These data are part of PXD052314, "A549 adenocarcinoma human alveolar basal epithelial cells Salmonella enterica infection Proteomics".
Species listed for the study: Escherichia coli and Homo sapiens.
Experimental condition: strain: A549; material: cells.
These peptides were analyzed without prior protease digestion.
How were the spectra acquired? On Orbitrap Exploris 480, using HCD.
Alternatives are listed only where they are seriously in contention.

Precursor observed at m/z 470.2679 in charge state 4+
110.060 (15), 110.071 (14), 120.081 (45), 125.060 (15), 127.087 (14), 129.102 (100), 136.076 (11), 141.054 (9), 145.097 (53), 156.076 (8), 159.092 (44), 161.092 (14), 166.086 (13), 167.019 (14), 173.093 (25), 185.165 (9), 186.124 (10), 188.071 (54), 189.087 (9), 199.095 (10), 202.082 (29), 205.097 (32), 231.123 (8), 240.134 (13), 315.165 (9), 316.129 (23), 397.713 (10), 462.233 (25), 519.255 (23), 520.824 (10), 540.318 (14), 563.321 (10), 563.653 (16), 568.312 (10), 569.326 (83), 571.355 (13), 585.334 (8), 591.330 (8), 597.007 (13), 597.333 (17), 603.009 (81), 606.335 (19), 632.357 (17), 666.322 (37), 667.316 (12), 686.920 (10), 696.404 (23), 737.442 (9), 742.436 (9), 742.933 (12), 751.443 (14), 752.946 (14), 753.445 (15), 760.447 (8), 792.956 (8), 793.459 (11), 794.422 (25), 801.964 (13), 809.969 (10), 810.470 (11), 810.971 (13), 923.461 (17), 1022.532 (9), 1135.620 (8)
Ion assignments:
  205.097 y1
  462.233 y3
  519.255 y4
  666.322 y5
  794.422 y6
  397.713 y6^2
  923.461 y7
  1022.532 y8
  1135.620 y9
  568.312 y9^2
  632.357 y10^2
  696.404 y11^2
  752.946 y12^2
  809.969 y13^2
  540.318 y13^3
  569.326 y14^3
  603.009 y15^3
  173.093 b2
  316.129 y2-H2O
  597.333 b6-H2O
  145.097 a2
  161.092 int TS-CO
  186.124 int GK
  189.087 int TS
  202.082 int SN
  315.165 int SNL
  120.081 imm F
  159.092 imm W
  753.445 y12^2+i
  810.470 y13^2+i
  810.971 y13^2+2i
Leading candidate: ATSNLKKLVEKFGKEW
ID confidence: firm
Runners-up: none close
Theoretical neutral mass: 1877.0411 Da | Error: +0.7 ppm | Explained intensity: 60% | Backbone bonds with an ion: 14 of 15 | Protein match: Serine/threonine-protein phosphatase 2A 65 kDa regulatory subunit A alpha isoform (PPP2R1A, P30153) | Protein positions: 462-477 | Species: Homo sapiens | Observed mass: 1877.042 Da